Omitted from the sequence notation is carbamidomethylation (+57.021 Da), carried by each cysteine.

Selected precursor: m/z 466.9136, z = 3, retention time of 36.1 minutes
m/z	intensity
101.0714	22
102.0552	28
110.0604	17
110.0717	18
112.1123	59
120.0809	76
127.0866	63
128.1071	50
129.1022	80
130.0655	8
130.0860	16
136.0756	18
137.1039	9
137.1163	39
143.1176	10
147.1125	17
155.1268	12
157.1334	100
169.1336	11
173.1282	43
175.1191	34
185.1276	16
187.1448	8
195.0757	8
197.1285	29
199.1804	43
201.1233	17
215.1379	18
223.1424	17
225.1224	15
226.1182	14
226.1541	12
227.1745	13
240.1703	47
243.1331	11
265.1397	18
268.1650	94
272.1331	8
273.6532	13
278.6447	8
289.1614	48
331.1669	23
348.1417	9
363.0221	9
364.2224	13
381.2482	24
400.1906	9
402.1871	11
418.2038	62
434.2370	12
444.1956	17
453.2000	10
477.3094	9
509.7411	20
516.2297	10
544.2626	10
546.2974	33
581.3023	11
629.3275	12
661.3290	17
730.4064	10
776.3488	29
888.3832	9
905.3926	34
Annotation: 101.0714 is imm(Q); 102.0552 is imm(E); 112.1123 is a1; 175.1191 is y1; 240.1703 is a2; 265.1397 is y4-NH3²⁺; 268.1650 is b2; 272.1331 is y2-NH3; 273.6532 is y4²⁺; 289.1614 is y2; 331.1669 is y5²⁺; 364.2224 is b3-NH3; 381.2482 is b3; 400.1906 is y3-H2O; 418.2038 is y3; 444.1956 is y7-H2O²⁺; 453.2000 is y7²⁺; 477.3094 is b4-NH3; 509.7411 is y8²⁺; 546.2974 is y4; 661.3290 is y5; 776.3488 is y6; 905.3926 is y7
Suggested sequence: [+26.0157]-LQLLEDDKENR - probable
Precursor error: +2.8 ppm; Backbone bonds with an ion: 9 of 10; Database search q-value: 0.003; Taxon: Homo sapiens; Observed mass: 1397.719 Da

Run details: Sample species: Homo sapiens. Recorded for this sample: strain: HEK293T; material: nuclear extract pull-down; extract: mononucleosome pull-down, in-gel digest; bait: H2AK119ub1 mononucleosome and unmodified H2A mononucleosome mixed. The enzyme used for digestion was trypsin. Which instrument and fragmentation? Q Exactive and HCD.